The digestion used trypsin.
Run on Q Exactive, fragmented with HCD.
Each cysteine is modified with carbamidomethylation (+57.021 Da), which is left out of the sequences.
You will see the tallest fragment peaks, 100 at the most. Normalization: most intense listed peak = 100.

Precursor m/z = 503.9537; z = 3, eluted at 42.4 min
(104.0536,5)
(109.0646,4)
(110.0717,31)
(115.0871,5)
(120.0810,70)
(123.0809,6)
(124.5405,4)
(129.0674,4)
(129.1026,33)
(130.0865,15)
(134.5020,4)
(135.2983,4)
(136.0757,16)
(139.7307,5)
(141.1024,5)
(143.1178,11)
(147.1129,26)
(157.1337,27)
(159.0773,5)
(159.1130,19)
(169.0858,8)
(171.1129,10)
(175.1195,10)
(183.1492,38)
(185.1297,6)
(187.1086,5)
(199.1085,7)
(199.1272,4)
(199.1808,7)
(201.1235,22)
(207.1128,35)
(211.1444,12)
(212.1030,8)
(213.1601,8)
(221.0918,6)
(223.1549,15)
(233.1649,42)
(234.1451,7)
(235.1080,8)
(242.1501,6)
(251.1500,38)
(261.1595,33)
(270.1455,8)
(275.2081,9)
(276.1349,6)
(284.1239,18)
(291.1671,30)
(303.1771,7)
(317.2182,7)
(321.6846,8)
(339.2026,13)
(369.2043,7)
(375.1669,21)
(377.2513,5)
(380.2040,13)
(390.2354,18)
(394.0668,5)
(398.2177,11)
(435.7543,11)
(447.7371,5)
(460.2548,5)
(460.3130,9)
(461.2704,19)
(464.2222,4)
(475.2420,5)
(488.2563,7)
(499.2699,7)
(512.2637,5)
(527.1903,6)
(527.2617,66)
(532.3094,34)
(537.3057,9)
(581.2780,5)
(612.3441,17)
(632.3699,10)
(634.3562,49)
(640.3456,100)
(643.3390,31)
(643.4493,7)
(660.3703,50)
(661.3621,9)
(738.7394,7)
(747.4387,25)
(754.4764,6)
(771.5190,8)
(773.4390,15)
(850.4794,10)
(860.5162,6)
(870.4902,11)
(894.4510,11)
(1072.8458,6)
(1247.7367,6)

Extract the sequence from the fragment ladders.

Since the precursor at m/z 503.9537 has charge 3+, its neutral mass is 1508.839 Da.

y series, read from the C-terminus, beginning at water plus a proton (19.018):
y1 147.1129: +128.0951 = K
y2 234.1451: +87.0322 = S
y3 291.1671: +57.0220 = G
y4 390.2354: +99.0683 = V
y5 461.2704: +71.0350 = A
y6 532.3094: +71.0390 = A
y7 660.3703: +128.0609 = Q
y8 773.4390: +113.0687 = L/I
y9 870.4902: +97.0512 = P
Subtract the last y ion from the whole peptide (MH+): 639.36 = an unresolved gap

From the N-terminus, the b series, with one proton (1.007) as its origin:
b2 251.1500: +250.1427 = a gap that could be H + L/I
b3 398.2177: +147.0677 = F
b4 527.2617: +129.0440 = E
b5 640.3456: +113.0839 = L/I
b7 850.4794: +210.1338 = a gap that could be L/I + P

Partial sequence: [250.1427 Da]FELPLQAAVGSK. Any L could be I.

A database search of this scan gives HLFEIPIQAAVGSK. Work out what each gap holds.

250.1427 = HL (calculated 250.143)
Peptide mass: 1508.835 Da (calculated).

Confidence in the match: high
Fragment annotation:
y2-NH3²⁺ 109.0646
immonium H 110.0717
immonium F 120.0810
y1-H2O 129.1026
y1-NH3 130.0865
int. AV-CO 143.1178
y1 147.1129
int. AV 171.1129
int. IP-CO 183.1492
y4-NH3²⁺ 187.1086
int. IP 211.1444
a2 223.1549
int. LF-CO 233.1649
y2 234.1451
int. IQ 242.1501
b2 251.1500
int. LF 261.1595
y3 291.1671
y7-H2O²⁺ 321.6846
int. PIQ 339.2026
b6²⁺ 369.2043
b3-H2O 380.2040
y4 390.2354
b3 398.2177
y9²⁺ 435.7543
y5 461.2704
a4 499.2699
b4 527.2617
y6 532.3094
b5 640.3456
y7-NH3 643.3390
y7 660.3703
y8 773.4390
b7 850.4794
y9 870.4902